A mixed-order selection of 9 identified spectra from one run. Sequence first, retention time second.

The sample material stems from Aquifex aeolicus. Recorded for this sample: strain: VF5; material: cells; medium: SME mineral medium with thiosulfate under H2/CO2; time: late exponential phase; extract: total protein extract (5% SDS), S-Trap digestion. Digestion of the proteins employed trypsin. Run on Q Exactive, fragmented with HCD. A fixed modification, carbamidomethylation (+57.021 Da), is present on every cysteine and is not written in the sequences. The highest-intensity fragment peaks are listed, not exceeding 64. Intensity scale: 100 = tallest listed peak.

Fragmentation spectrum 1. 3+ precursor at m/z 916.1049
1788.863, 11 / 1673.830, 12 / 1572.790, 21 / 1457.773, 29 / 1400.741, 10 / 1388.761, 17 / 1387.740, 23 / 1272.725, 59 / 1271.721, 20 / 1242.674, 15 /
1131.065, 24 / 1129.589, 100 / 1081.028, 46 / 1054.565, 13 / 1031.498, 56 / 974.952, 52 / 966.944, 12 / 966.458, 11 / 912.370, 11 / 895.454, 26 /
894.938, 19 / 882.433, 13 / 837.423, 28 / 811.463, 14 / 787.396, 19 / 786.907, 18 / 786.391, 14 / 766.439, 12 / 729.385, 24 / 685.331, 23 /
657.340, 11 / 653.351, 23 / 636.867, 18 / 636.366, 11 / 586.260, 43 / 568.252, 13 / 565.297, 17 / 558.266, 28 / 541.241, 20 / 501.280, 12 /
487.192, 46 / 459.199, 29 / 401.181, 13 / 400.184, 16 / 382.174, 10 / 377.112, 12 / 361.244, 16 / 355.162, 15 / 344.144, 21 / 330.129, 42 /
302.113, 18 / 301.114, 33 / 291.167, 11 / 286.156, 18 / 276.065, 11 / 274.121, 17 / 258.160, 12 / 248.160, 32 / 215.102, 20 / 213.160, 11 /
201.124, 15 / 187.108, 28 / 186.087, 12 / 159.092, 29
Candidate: GGADWVVLCDTN(+0.98)GGTLPHEIYEITK
Confidence: secure
Fragment ions: imm(W) (159.092), b3 (186.087), internal VL (213.160), y2 (248.160), internal WV-CO (258.160), internal LC (274.121), internal CD (276.065), internal WV (286.156), b4 (301.114), internal DW (302.113), y3 (361.244), internal CDT (377.112), internal DWV (401.181), a5 (459.199), b5 (487.192), a6 (558.266), y9^2 (565.297), b6-H2O (568.252), b6 (586.260), y5 (653.351), a7 (657.340), b7 (685.331), y13^2 (729.385), y6 (766.439), y15^2 (837.423), y16^2 (894.938), y17^2 (974.952), y18^2 (1031.498), y19^2 (1081.028), y9 (1129.589), y10 (1242.674), y12 (1400.741), y13 (1457.773), y14 (1572.790), y15 (1673.830), y16 (1788.863)
RT: 137.6 min

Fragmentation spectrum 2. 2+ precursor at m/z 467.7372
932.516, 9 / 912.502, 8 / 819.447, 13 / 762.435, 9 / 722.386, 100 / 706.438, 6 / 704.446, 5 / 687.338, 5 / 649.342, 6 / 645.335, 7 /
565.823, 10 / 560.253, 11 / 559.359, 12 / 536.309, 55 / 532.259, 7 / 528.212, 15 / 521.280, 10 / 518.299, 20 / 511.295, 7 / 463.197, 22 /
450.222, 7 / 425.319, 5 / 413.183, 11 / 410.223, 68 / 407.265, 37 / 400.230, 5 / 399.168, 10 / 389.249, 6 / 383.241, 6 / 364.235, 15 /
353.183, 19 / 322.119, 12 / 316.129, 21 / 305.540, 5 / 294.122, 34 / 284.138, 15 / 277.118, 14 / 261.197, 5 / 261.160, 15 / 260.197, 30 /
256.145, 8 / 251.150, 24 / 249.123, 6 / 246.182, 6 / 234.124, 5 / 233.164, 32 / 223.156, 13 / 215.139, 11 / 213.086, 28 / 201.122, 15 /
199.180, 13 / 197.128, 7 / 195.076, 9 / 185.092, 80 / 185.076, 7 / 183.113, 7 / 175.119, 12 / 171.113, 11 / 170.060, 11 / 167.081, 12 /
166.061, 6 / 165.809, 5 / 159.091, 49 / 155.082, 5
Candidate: DPWEFLK
Confidence: secure
Fragment ions: imm(W) (159.091), a2 (185.092), b2-H2O (195.076), b2 (213.086), internal FL-CO (233.164), internal EF-CO (249.123), internal PW-CO (256.145), y2 (260.197), internal FL (261.160), internal EF (277.118), internal PW (284.138), internal WE (316.129), y5-NH3^2 (353.183), b3 (399.168), y3 (407.265), y6^2 (410.223), internal PWE (413.183), internal WEF (463.197), y4-H2O (518.299), b4 (528.212), y4 (536.309), internal PWEF (560.253), y5 (722.386), y6 (819.447)
RT: 127.9 min

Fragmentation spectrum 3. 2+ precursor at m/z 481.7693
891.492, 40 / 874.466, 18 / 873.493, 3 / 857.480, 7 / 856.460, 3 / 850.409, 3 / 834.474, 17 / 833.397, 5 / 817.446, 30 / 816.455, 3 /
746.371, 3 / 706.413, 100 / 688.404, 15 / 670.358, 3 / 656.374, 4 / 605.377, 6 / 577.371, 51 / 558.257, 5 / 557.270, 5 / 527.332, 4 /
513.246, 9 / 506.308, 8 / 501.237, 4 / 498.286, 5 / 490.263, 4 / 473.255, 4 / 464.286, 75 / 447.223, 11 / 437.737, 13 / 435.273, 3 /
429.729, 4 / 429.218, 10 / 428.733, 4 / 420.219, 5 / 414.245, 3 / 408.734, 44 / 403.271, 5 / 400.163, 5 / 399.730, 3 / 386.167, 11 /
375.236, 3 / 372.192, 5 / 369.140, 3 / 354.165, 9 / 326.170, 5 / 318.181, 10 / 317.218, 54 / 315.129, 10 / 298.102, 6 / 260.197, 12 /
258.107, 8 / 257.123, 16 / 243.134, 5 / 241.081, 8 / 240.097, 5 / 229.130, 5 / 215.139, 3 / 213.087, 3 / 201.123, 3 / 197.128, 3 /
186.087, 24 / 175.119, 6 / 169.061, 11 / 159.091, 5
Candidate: AGQEIFGIK
Confidence: secure
Fragment ions: internal GQ (186.087), internal EI-CO (215.139), a3 (229.130), b3-NH3 (240.097), internal EI (243.134), b3 (257.123), internal QE (258.107), y2 (260.197), internal GQE (315.129), y3 (317.218), internal IFG (318.181), b4-NH3 (369.140), b4 (386.167), y7-H2O^2 (408.734), y8-NH3^2 (437.737), internal EIFG (447.223), y4 (464.286), precursor-NH3^2 (473.255), y5 (577.371), y6-H2O (688.404), y6 (706.413), y7-H2O (816.455), y7-NH3 (817.446), y7 (834.474), y8-NH3 (874.466), y8 (891.492)
RT: 81.1 min

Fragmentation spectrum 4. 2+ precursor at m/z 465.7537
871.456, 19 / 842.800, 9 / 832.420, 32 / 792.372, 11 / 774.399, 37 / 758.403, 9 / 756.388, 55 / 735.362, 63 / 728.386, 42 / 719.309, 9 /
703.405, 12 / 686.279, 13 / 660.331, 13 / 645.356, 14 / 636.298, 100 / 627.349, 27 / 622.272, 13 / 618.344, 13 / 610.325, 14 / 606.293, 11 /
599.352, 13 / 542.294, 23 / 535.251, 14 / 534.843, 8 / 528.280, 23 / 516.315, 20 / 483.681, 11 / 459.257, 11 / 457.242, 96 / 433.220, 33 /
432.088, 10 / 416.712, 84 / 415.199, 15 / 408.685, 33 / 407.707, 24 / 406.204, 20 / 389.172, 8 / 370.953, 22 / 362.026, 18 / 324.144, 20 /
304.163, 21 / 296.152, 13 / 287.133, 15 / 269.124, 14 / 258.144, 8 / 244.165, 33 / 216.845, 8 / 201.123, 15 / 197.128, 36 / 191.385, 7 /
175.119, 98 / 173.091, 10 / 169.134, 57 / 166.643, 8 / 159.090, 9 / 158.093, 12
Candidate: REEIVER
Confidence: secure
Fragment ions: y1-NH3 (158.093), y1 (175.119), b2-NH3 (269.124), y2-NH3 (287.133), y2 (304.163), b3 (415.199), precursor-NH3^2 (457.242), y4 (516.315), b4 (528.280), a5 (599.352), b5-NH3 (610.325), b5 (627.349), y5 (645.356), b6 (756.388), y6 (774.399)
RT: 19.6 min

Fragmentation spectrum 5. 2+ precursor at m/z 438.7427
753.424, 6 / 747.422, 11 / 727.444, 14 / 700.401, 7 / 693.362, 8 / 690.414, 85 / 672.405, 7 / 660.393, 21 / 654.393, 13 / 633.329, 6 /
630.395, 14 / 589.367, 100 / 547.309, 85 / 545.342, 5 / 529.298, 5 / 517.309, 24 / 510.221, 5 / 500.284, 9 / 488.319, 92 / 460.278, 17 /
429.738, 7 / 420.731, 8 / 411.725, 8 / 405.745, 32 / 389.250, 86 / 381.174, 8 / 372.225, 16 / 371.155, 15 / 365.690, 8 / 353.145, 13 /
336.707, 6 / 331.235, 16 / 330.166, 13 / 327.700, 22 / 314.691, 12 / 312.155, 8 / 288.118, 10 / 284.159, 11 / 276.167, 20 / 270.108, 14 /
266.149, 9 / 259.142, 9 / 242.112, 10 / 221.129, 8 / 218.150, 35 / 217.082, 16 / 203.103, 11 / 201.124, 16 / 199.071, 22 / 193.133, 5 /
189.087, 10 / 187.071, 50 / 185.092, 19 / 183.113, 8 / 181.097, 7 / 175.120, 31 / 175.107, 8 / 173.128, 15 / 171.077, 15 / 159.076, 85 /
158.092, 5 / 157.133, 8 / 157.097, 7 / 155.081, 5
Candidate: DATTVLTR
Confidence: secure
Fragment ions: y1-NH3 (158.092), a2 (159.076), internal TV-CO (173.128), internal TT-CO (175.107), y1 (175.120), internal TV-H2O (183.113), internal TT-H2O (185.092), b2 (187.071), internal TV (201.124), internal TT (203.103), y2-NH3 (259.142), b3-H2O (270.108), y2 (276.167), b3 (288.118), y6-H2O^2 (336.707), b4-H2O (371.155), y3-NH3 (372.225), y3 (389.250), precursor-H2O^2 (429.738), y4 (488.319), y5 (589.367), y6-H2O (672.405), y6 (690.414)
RT: 50.8 min

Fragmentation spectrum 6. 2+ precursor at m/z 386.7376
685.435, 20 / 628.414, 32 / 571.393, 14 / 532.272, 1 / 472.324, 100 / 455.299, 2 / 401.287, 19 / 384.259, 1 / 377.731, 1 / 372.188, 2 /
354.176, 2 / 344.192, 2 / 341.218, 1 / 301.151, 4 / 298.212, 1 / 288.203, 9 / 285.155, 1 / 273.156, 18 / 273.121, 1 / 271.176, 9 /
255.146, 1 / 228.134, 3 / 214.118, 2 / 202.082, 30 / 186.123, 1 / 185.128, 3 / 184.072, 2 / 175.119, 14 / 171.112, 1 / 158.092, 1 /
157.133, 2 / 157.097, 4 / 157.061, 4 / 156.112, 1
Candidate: SGGVAIIR
Confidence: secure
Fragment ions: internal GV (157.097), internal AI-CO (157.133), y1-NH3 (158.092), internal VA (171.112), y1 (175.119), b3-H2O (184.072), internal AI (185.128), b3 (202.082), internal GGV (214.118), internal GVA (228.134), y2-NH3 (271.176), a4 (273.156), internal GGVA (285.155), y2 (288.203), internal AII (298.212), b4 (301.151), internal GVAI (341.218), a5 (344.192), b5-H2O (354.176), b5 (372.188), precursor-H2O^2 (377.731), y3-NH3 (384.259), y3 (401.287), y4-NH3 (455.299), y4 (472.324), y5 (571.393), y6 (628.414), y7 (685.435)
RT: 46.9 min

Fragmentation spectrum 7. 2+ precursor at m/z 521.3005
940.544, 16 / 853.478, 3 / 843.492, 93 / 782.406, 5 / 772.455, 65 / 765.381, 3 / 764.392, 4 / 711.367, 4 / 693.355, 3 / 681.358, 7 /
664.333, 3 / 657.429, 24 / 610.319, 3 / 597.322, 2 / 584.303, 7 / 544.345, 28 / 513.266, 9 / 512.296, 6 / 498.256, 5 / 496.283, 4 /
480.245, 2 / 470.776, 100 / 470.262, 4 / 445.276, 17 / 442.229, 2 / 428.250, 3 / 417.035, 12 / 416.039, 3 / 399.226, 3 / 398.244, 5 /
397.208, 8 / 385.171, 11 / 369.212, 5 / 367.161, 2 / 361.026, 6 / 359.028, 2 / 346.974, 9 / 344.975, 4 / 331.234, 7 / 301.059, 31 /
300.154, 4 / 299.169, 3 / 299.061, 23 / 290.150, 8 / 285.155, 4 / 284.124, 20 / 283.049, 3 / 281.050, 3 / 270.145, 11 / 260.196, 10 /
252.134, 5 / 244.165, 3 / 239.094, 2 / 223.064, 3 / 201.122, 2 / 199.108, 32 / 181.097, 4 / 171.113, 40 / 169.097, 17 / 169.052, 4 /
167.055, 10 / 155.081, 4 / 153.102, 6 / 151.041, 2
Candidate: TPADIVNALK
Confidence: secure
Fragment ions: internal PA (169.097), a2 (171.113), b2-H2O (181.097), b2 (199.108), b3-H2O (252.134), y2 (260.196), b3 (270.145), internal PAD (284.124), internal VNA (285.155), internal NAL (299.169), internal ADI (300.154), y3 (331.234), b4-H2O (367.161), b4 (385.171), internal PADI (397.208), internal ADIV (399.226), y4-NH3 (428.250), internal DIVN (442.229), y4 (445.276), a5 (470.262), y9^2 (470.776), b5-H2O (480.245), b5 (498.256), precursor-H2O^2 (512.296), y5 (544.345), b6 (597.322), internal PADIVN (610.319), y6 (657.429), b7-H2O (693.355), b7 (711.367), b8-H2O (764.392), b8-NH3 (765.381), y7 (772.455), b8 (782.406), y8 (843.492), y9 (940.544)
RT: 100.3 min

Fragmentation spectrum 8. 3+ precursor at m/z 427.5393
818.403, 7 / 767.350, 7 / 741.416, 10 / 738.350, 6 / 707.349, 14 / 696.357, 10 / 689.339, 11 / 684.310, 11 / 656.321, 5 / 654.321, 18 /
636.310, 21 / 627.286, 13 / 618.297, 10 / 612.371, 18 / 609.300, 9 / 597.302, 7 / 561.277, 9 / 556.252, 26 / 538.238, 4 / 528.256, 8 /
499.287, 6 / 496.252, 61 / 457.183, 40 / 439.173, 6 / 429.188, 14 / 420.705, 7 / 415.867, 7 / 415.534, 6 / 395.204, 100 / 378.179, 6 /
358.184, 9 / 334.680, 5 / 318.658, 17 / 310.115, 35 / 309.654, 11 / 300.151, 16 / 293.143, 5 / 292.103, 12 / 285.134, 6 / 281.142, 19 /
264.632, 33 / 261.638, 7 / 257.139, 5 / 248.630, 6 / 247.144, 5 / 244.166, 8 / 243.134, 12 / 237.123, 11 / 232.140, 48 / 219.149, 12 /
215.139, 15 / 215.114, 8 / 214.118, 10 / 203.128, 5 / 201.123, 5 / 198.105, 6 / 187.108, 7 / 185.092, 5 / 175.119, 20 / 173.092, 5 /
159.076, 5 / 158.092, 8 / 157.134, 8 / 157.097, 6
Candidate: GDHFVAGTTYGR
Confidence: secure
Fragment ions: y1-NH3 (158.092), internal GT (159.076), y1 (175.119), y3^2 (198.105), y2-NH3 (215.114), internal FV-CO (219.149), y2 (232.140), internal FV (247.144), y4^2 (248.630), internal HF-CO (257.139), internal HF (285.134), b3-H2O (292.103), b3 (310.115), y6-H2O^2 (318.658), y3-NH3 (378.179), y3 (395.204), a4 (429.188), b4-H2O (439.173), b4 (457.183), y4 (496.252), a5 (528.256), b5-H2O (538.238), b5 (556.252), y5 (597.302), b6 (627.286), y6-H2O (636.310), y6 (654.321), b7 (684.310), y7-H2O (707.349), b8-H2O (767.350)
RT: 49.0 min

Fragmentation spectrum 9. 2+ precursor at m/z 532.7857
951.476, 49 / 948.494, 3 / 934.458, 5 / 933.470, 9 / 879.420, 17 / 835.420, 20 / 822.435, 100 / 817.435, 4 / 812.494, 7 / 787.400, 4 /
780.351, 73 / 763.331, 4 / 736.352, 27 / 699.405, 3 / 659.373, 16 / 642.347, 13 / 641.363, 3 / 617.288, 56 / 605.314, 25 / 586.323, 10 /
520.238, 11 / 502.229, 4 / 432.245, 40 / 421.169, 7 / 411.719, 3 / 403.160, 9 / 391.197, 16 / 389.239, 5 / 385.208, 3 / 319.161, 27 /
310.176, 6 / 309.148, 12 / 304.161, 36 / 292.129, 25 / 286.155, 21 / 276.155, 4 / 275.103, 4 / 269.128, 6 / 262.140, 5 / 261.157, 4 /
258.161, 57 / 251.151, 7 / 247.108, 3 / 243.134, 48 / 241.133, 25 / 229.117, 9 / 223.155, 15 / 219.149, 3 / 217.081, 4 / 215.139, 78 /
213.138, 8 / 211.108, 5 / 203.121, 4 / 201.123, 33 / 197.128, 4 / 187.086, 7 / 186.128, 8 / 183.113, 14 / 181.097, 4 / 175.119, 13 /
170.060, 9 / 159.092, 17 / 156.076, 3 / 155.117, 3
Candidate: IEYQVLGDK
Confidence: secure
Fragment ions: a2 (215.139), b2 (243.134), y2 (262.140), y3 (319.161), internal VLGD (385.208), internal YQV (391.197), internal EYQ-H2O (403.160), y7^2 (411.719), internal EYQ (421.169), y4 (432.245), internal EYQV (520.238), y6-H2O (641.363), y6-NH3 (642.347), y6 (659.373), y7 (822.435), y8-H2O (933.470), y8-NH3 (934.458), y8 (951.476)
RT: 73.2 min